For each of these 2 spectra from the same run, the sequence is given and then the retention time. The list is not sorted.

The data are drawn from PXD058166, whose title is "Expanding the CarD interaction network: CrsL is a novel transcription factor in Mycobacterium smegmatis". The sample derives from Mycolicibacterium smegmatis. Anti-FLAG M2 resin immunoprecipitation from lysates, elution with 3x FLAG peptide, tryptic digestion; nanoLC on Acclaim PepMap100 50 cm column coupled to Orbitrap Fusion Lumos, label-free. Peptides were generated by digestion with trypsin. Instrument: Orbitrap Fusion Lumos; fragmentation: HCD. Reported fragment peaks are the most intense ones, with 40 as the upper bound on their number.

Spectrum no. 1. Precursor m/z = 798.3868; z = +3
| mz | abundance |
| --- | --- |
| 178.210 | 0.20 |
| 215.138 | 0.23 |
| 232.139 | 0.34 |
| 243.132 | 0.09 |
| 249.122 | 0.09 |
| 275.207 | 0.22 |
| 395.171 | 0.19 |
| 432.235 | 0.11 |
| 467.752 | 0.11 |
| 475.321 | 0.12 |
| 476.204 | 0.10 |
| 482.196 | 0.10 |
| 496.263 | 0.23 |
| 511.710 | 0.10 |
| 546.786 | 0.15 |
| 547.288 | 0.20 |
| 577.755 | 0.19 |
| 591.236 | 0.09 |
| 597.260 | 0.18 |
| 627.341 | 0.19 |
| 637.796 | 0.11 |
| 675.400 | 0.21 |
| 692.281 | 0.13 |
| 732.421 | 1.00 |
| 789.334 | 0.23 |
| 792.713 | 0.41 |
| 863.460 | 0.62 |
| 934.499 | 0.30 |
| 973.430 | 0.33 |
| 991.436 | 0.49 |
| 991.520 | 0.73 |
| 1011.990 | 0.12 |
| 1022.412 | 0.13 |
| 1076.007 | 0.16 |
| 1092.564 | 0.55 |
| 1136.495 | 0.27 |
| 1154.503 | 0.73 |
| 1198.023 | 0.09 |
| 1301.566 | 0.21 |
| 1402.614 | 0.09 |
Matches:
- ELQDRYGEYFTGAMGAESIKK (confidence 0.99)
Ions assigned:
m/z 275.207: y(2)
m/z 475.321: y(4)
m/z 675.400: y(6)
m/z 732.421: y(7)
m/z 863.460: y(8)
m/z 432.235: y(8)^2
m/z 934.499: y(9)
m/z 467.752: y(9)^2
m/z 991.520: y(10)
m/z 496.263: y(10)^2
m/z 1092.564: y(11)
m/z 546.786: y(11)^2
m/z 1076.007: y(19)^2
m/z 243.132: b(2)
m/z 991.436: b(8)
m/z 1154.503: b(9)
m/z 577.755: b(9)^2
m/z 1301.566: b(10)
m/z 1402.614: b(11)
m/z 973.430: b(8)-H2O
m/z 1136.495: b(9)-H2O
m/z 215.138: a(2)
m/z 792.713: precursor-NH3^3
m/z 249.122: FT internal
m/z 547.288: y(11)^2 isotope
Retention time: 38.6 min

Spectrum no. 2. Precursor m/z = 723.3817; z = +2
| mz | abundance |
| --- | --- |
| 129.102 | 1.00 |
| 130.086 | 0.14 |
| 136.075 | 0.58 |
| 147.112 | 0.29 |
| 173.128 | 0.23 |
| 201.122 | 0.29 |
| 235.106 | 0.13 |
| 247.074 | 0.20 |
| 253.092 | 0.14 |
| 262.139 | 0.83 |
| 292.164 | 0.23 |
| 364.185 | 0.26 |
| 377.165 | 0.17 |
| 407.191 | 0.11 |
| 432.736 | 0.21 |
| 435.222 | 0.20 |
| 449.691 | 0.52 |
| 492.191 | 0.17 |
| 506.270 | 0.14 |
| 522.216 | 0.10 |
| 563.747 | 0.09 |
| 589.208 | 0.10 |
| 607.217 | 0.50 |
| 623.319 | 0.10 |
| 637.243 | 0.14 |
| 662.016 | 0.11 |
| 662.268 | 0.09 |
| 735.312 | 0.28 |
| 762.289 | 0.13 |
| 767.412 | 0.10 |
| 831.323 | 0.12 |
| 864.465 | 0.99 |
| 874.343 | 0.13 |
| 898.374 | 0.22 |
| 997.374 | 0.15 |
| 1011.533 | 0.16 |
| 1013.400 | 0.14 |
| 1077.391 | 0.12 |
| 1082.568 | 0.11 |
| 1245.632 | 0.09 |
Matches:
- TVYAFPGQGIQHK (confidence 0.99)
Ions assigned:
m/z 147.112: y(1)
m/z 767.412: y(7)
m/z 864.465: y(8)
m/z 432.736: y(8)^2
m/z 1011.533: y(9)
m/z 506.270: y(9)^2
m/z 1082.568: y(10)
m/z 1245.632: y(11)
m/z 623.319: y(11)^2
m/z 201.122: b(2)
m/z 364.185: b(3)
m/z 435.222: b(4)
m/z 129.102: y(1)-H2O
m/z 130.086: y(1)-NH3
m/z 173.128: a(2)
m/z 136.075: imm. Y
Retention time: 28.0 min